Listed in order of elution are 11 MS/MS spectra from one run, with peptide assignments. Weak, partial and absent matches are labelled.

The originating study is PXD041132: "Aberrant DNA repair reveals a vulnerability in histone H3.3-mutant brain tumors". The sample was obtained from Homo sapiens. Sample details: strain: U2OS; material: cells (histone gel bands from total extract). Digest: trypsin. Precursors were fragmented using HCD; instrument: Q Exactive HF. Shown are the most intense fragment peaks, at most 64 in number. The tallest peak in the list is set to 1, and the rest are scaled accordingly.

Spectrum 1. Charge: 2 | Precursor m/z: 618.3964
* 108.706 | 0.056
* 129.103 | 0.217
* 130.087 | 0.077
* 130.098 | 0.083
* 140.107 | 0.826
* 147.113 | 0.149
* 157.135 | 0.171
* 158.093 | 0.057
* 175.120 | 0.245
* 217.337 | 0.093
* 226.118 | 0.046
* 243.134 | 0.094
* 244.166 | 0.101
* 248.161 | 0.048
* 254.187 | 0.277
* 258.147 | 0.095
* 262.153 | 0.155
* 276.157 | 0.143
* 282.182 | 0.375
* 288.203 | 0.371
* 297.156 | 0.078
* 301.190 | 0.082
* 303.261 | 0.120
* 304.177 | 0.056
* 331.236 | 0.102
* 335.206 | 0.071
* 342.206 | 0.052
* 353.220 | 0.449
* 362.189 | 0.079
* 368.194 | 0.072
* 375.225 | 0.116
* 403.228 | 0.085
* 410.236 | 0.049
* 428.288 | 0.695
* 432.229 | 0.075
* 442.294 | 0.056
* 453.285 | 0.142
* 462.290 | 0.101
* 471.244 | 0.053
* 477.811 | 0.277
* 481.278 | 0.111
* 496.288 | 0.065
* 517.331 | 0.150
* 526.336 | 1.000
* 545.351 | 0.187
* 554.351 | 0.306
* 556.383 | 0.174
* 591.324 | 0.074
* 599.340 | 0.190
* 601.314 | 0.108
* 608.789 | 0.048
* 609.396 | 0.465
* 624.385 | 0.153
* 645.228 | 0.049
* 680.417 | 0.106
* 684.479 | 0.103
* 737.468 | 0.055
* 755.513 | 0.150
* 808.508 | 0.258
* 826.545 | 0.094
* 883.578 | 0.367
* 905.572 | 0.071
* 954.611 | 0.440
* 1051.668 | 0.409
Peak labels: y1 at 147.113; y2 at 331.236; y3 at 428.288; y4 at 556.383; y5 at 684.479; y6 at 755.513; y7 at 826.545; y8 at 883.578; y8++ at 442.294; y9 at 954.611; y9++ at 477.811; y10 at 1051.668; y10++ at 526.336; b2 at 282.182; b3 at 353.220; b4 at 410.236; b5 at 481.278; b7 at 680.417; b8 at 808.508; b9 at 905.572; b9++ at 453.285; b10++ at 545.351; y1-H2O at 129.103; y1-NH3 at 130.087; b3-H2O at 335.206; a1 at 157.135; a2 at 254.187; p-H2O++ at 609.396; internal-PAG at 226.118; internal-PAGA at 297.156; internal-PAGAA at 368.194; internal-PAGAAK at 496.288
Proposed peptide: K[Propionyl]PAGAAKKPK[Propionyl]K (90%)

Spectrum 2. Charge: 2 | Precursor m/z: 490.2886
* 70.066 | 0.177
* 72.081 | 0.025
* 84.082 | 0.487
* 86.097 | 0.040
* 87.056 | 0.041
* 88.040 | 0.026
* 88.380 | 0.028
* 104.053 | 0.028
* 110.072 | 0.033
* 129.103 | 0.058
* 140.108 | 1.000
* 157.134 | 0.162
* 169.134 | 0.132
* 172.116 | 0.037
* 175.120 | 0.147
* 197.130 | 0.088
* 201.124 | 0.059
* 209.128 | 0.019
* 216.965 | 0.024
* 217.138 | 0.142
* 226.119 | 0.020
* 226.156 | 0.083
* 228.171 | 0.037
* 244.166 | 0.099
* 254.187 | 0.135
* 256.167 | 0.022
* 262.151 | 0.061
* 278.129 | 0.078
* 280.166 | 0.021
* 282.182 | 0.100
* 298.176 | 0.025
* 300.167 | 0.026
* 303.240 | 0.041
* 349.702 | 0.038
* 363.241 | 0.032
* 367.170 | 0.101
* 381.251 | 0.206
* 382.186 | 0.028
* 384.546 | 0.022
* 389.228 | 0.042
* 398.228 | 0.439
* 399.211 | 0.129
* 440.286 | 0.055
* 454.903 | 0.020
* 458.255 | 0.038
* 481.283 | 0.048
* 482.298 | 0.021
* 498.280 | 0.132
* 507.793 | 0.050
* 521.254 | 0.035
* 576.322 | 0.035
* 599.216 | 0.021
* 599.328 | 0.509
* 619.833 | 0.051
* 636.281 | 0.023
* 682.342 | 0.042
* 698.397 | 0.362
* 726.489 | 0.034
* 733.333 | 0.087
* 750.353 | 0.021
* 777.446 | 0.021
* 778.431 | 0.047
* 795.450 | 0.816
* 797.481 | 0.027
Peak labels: y1 at 175.120; y2 at 262.151; y3 at 399.211; y4 at 498.280; y5 at 599.328; y5++ at 300.167; y6 at 698.397; y6++ at 349.702; y7 at 795.450; y7++ at 398.228; b2 at 282.182; b3 at 381.251; b4 at 482.298; y3-NH3 at 382.186; y7-H2O at 777.446; b3-H2O at 363.241; a1 at 157.134; a2 at 254.187; p-H2O++ at 481.283; internal-PV-CO at 169.134; internal-PV at 197.130; internal-VT at 201.124; internal-PVT-H2O at 280.166; internal-PVT at 298.176; imm. P at 70.066; imm. V at 72.081; imm. H at 110.072
Proposed peptide: K[Propionyl]PVTVHSR (65%); [Propionyl]-KPVTVHSR (20%)
The site of the modification is ambiguous.

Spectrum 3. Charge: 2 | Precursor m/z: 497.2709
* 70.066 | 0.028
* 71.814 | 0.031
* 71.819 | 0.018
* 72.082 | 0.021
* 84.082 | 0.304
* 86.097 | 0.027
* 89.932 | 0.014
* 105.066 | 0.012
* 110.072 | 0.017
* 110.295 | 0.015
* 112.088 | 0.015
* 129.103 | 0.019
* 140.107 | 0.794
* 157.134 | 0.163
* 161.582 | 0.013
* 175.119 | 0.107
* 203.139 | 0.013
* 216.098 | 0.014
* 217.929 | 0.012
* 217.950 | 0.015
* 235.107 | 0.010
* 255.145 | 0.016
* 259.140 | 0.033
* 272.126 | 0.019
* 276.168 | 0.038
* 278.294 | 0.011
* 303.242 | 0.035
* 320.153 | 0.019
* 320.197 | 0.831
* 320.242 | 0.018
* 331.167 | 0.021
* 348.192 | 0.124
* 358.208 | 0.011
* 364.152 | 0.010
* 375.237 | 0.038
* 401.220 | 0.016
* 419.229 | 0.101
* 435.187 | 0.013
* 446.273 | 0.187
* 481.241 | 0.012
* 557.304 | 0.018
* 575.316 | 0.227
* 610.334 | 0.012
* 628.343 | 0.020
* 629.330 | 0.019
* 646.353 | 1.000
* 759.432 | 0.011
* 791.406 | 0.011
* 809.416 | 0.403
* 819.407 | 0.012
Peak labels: y1 at 175.119; y2 at 276.168; y3 at 375.237; y4 at 446.273; y5 at 575.316; y6 at 646.353; y7 at 809.416; b2 at 348.192; b3 at 419.229; y2-NH3 at 259.140; y3-NH3 at 358.208; y5-H2O at 557.304; y6-H2O at 628.343; y6-NH3 at 629.330; y7-H2O at 791.406; b2-NH3 at 331.167; b3-H2O at 401.220; a1 at 157.134; a2 at 320.197; internal-YA at 235.107; internal-AEA at 272.126; internal-YAE at 364.152; internal-YAEA at 435.187; imm. V at 72.082; imm. R-NH3 at 112.088
Proposed peptide: K[Propionyl]YAEAVTR (85%)

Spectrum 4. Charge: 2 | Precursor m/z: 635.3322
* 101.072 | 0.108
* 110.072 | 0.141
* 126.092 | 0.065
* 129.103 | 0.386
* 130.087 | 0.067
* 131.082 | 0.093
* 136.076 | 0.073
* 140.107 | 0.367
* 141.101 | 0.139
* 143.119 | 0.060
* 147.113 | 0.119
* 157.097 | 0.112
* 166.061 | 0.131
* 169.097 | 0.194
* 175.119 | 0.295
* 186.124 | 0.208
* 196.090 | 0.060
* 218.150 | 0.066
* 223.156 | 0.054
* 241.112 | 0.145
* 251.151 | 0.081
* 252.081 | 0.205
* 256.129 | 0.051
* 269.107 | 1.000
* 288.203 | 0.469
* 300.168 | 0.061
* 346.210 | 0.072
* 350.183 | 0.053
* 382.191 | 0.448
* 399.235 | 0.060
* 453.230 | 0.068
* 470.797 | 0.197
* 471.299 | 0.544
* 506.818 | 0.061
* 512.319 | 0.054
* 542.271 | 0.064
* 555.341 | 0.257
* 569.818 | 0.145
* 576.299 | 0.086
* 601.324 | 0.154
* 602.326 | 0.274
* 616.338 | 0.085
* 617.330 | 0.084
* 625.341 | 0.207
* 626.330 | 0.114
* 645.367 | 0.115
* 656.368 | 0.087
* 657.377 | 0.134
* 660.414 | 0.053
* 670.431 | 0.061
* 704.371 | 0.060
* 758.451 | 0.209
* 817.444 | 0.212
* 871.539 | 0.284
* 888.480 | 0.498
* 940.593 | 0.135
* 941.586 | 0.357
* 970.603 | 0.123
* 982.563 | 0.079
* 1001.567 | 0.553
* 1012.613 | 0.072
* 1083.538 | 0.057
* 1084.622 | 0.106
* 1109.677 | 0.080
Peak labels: y1 at 147.113; y2 at 218.150; y3 at 346.210; y5 at 576.299; y7 at 817.444; y8 at 888.480; y9 at 1001.567; y10++ at 569.818; b2 at 269.107; b3 at 382.191; b4 at 453.230; y1-H2O at 129.103; y1-NH3 at 130.087; a2 at 241.112; p-H2O++ at 626.330; imm. Q at 101.072; imm. H at 110.072
Proposed peptide: MHLAGK[Propionyl]TEQAK (85%)

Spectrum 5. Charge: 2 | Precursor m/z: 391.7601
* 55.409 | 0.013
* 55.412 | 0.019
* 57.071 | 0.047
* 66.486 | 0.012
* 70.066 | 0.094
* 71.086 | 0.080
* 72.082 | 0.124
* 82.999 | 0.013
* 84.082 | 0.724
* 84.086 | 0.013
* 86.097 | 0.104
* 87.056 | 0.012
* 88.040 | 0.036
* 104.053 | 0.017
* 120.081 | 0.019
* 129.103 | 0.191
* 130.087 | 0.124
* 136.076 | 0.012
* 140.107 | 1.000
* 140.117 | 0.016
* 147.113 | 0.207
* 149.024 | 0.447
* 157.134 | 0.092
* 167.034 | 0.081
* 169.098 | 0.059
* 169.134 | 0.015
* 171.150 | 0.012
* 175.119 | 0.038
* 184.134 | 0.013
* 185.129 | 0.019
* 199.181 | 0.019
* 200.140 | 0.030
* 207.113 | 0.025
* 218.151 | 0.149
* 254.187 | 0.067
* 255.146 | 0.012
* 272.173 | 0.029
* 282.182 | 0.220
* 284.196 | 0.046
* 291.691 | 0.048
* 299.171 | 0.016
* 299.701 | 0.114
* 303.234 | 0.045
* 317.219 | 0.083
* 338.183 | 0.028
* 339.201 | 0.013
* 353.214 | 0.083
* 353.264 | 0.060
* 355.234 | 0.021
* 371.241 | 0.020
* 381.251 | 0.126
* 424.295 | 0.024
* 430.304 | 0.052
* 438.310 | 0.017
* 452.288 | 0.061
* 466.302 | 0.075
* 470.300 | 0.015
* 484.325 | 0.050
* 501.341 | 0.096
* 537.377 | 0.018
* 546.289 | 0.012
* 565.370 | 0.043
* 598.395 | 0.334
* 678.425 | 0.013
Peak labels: y1 at 147.113; y2 at 218.151; y3 at 317.219; y4 at 430.304; y5 at 501.341; y6 at 598.395; y6++ at 299.701; b2 at 282.182; b4 at 466.302; b5 at 565.370; y1-H2O at 129.103; y1-NH3 at 130.087; y2-H2O at 200.140; a1 at 157.134; a2 at 254.187; a4 at 438.310; a5 at 537.377; internal-ALV at 284.196; internal-ALVA at 355.234; internal-PALV at 381.251; internal-PALVA at 452.288; imm. P at 70.066; imm. V at 72.082; imm. K-NH3 at 84.082; imm. L/I at 86.097
Proposed peptide: K[Propionyl]PALVAK (85%)

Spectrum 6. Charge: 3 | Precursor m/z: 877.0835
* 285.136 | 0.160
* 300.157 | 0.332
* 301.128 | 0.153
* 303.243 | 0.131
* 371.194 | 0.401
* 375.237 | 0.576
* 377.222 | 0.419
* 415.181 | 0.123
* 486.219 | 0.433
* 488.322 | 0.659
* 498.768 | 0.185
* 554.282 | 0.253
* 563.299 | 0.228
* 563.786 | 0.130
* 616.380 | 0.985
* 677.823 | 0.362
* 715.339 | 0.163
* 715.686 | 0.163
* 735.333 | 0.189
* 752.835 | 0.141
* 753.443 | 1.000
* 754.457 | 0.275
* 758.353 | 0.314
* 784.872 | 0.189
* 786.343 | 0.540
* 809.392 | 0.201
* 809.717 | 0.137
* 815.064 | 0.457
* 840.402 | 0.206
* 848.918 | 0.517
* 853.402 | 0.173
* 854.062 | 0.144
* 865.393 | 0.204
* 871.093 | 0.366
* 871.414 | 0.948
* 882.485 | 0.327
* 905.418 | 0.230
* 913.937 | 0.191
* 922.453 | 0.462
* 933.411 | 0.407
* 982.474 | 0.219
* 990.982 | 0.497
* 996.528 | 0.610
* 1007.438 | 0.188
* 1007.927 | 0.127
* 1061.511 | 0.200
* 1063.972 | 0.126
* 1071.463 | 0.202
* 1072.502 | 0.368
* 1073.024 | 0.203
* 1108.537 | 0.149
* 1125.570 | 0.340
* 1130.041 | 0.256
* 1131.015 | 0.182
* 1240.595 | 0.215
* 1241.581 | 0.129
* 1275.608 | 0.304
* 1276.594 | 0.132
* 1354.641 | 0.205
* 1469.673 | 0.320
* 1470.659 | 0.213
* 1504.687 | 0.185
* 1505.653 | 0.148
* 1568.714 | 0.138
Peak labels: y3 at 375.237; y4 at 488.322; y5 at 616.380; y6 at 753.443; y6++ at 377.222; y7 at 882.485; y8 at 996.528; y8++ at 498.768; y9 at 1125.570; y10 at 1240.595; y11 at 1354.641; y11++ at 677.823; y12 at 1469.673; y12++ at 735.333; y13++ at 784.872; y14++ at 848.918; y15++ at 922.453; y16++ at 990.982; y17++ at 1072.502; y18++ at 1130.041; y19+++ at 815.064; y20+++ at 853.402; b3 at 371.194; b4 at 486.219; b6 at 786.343; b7 at 933.411; b8 at 1061.511; b10 at 1275.608; b12 at 1504.687; b12++ at 752.835; b16++ at 1007.438; b17++ at 1071.463; y9-NH3 at 1108.537; y9-H2O++ at 554.282; y14-NH3++ at 840.402; y15-NH3++ at 913.937; y16-NH3++ at 982.474; a6 at 758.353; a7 at 905.418; p-NH3+++ at 871.414; internal-HF at 285.136; internal-DK[Propionyl] at 300.157; internal-YH at 301.128; internal-DK[Propionyl]D at 415.181
Proposed peptide: ADK[Propionyl]DYHFKVDNDENEHQLSLR (90%)

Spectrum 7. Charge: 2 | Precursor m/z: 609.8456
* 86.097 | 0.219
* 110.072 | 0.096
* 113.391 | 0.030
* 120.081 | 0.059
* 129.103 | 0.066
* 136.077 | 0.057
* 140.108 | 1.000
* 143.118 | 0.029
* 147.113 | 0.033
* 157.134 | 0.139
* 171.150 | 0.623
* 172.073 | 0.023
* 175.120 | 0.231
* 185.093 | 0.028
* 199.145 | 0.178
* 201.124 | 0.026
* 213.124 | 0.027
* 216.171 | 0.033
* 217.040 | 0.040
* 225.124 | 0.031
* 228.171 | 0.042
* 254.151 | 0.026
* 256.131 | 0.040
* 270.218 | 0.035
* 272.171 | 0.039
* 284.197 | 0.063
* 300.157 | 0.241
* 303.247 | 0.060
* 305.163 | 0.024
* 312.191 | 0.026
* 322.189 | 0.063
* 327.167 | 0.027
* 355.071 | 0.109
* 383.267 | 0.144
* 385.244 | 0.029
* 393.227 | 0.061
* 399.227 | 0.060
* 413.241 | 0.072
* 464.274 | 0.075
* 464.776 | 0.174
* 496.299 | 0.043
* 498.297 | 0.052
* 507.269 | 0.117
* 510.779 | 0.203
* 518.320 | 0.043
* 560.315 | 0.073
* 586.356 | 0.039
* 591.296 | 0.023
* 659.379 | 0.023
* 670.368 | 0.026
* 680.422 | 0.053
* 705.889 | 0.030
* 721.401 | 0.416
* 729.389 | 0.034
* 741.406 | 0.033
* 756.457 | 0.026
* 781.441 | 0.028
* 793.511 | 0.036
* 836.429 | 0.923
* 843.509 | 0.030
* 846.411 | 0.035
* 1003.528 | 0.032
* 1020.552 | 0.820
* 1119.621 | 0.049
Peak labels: y1 at 175.120; y2 at 322.189; y3 at 393.227; y4 at 507.269; y6 at 721.401; y7 at 836.429; y8 at 1020.552; y8++ at 510.779; y9 at 1119.621; y9++ at 560.315; b2 at 199.145; b3 at 383.267; b4 at 498.297; y2-NH3 at 305.163; y5-NH3 at 591.296; y8-NH3 at 1003.528; a2 at 171.150; internal-VK[Propionyl] at 284.197; internal-K[Propionyl]D at 300.157; internal-VK[Propionyl]D at 399.227; internal-K[Propionyl]DI at 413.241; imm. L/I at 86.097; imm. F at 120.081
Proposed peptide: VVK[Propionyl]DITNAFR (90%)

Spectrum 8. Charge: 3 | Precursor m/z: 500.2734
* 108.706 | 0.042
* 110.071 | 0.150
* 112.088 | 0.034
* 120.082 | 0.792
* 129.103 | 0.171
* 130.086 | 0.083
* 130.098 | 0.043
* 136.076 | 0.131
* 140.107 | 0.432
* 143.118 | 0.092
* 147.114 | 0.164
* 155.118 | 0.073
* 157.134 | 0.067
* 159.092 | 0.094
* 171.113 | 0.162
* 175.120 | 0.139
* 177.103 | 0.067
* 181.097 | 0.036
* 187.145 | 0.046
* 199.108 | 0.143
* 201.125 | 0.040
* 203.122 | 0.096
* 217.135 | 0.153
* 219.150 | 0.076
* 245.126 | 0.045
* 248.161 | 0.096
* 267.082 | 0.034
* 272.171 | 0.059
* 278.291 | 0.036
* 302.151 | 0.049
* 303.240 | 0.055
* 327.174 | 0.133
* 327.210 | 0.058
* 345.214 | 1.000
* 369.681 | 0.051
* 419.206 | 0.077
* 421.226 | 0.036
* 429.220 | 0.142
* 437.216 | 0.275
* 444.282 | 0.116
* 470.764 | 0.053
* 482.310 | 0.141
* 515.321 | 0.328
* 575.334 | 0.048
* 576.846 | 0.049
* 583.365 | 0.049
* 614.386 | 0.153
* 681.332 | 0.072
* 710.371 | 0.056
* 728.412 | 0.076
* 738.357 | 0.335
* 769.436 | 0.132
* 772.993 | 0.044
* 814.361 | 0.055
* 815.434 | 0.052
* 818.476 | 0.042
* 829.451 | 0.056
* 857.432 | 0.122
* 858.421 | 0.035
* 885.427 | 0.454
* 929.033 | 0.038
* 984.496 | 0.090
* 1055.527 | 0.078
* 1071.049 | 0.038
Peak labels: y1 at 147.114; y2 at 248.161; y3 at 345.214; y4 at 444.282; y5 at 515.321; y6 at 614.386; y8 at 818.476; b3 at 437.216; b5 at 681.332; b6 at 738.357; b6++ at 369.681; b7 at 885.427; b8 at 984.496; b9 at 1055.527; y1-H2O at 129.103; y1-NH3 at 130.086; b3-H2O at 419.206; a1 at 157.134; a7 at 857.432; internal-VA-CO at 143.118; internal-VA at 171.113; internal-PT-H2O at 181.097; internal-PT at 199.108; internal-PF-CO at 217.135; internal-PF at 245.126; internal-PFG at 302.151; imm. H at 110.071; imm. F at 120.082
Proposed peptide: K[Propionyl]DHPFGFVAVPTK (85%)

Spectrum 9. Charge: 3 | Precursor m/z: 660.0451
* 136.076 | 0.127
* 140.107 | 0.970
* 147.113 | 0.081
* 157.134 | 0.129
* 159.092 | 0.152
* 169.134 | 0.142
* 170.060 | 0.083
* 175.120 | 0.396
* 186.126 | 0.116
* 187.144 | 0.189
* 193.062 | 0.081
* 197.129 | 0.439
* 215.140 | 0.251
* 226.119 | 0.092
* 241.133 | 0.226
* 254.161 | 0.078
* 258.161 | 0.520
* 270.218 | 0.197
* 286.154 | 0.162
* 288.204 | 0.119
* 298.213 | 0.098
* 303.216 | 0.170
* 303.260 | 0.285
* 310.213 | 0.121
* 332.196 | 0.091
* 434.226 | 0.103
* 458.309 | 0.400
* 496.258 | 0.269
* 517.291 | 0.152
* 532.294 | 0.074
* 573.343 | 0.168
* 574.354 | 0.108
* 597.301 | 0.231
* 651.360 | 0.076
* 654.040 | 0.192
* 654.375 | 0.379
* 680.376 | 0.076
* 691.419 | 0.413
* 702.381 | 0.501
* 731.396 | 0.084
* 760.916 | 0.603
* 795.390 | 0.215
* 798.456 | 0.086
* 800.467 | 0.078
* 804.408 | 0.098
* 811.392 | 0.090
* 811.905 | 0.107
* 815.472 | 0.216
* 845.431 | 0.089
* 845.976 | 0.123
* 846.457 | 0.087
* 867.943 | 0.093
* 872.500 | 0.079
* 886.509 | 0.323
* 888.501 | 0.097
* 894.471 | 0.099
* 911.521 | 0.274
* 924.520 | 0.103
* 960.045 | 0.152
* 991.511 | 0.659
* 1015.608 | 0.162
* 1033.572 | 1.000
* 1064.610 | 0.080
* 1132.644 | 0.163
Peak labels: y1 at 175.120; y2 at 288.204; y4 at 458.309; y5 at 573.343; y12++ at 691.419; y16++ at 911.521; b2 at 254.161; b5 at 597.301; b13++ at 760.916; b15++ at 845.976; p-H2O+++ at 654.040; p-NH3+++ at 654.375
Proposed peptide: RPEVDGVRK[Propionyl]ALQDLGLR (85%)

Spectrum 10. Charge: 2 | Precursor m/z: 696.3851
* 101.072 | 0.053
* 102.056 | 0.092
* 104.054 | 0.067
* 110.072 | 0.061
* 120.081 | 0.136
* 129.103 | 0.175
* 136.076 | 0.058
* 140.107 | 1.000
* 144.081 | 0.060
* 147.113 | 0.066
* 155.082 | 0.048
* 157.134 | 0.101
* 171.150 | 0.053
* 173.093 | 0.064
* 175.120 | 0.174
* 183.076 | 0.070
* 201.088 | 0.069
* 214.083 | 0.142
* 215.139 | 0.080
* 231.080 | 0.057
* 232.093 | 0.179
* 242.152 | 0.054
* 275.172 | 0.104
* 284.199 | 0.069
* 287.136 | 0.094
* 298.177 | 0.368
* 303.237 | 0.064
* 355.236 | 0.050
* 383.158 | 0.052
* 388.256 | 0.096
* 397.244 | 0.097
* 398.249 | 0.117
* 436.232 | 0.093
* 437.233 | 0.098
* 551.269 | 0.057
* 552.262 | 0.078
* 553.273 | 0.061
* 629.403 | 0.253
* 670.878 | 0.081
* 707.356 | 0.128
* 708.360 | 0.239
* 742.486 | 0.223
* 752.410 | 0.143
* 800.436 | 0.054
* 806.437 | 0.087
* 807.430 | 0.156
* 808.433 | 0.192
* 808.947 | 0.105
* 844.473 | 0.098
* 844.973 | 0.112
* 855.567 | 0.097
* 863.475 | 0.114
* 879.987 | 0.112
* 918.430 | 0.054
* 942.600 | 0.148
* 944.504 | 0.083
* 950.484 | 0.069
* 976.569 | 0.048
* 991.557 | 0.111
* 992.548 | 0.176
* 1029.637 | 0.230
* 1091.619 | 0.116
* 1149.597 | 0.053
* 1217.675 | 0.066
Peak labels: y1 at 147.113; y3 at 275.172; y4 at 388.256; y6 at 629.403; y7 at 742.486; y8 at 855.567; y9 at 942.600; y10 at 1029.637; b3 at 232.093; y1-H2O at 129.103; b3-H2O at 214.083; internal-IGA at 242.152; internal-LLG at 284.199; internal-LGK[Propionyl] at 355.236; imm. M at 104.054
Proposed peptide: SSGMSSLLGK[Propionyl]IGAK (90%)

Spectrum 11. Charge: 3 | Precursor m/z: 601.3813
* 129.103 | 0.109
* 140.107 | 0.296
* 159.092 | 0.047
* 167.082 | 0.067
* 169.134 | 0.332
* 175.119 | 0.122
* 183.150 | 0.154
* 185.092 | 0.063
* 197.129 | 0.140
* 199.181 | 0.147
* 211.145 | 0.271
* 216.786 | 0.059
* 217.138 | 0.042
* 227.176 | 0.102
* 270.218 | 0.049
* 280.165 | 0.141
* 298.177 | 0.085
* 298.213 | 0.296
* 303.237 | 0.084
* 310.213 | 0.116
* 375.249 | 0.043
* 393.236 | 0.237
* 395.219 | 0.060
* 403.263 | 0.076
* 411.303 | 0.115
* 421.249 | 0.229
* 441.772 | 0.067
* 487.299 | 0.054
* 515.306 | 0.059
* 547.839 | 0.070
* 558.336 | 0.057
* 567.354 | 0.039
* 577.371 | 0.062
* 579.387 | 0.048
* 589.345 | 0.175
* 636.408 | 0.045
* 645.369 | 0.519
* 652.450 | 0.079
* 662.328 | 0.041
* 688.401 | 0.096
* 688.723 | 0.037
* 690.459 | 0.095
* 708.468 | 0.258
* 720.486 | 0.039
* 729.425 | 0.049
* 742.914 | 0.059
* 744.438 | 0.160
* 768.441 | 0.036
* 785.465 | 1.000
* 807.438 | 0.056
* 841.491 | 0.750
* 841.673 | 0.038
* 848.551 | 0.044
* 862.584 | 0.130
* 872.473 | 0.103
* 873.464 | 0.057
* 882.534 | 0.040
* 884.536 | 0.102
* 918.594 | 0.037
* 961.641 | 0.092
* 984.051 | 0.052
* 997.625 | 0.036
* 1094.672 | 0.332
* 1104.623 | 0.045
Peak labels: y1 at 175.119; y5 at 589.345; y7 at 785.465; y7++ at 393.236; y8 at 884.536; y9 at 997.625; y10 at 1094.672; y10++ at 547.839; b2 at 298.213; b6 at 708.468; b7++ at 403.263; y7-NH3 at 768.441; b5-H2O at 577.371; b6-H2O at 690.459; a2 at 270.218; internal-LPS-H2O at 280.165; internal-LPS at 298.177; internal-PLV at 310.213
Proposed peptide: LK[Propionyl]LPSIPLVPVSAQKR (80%)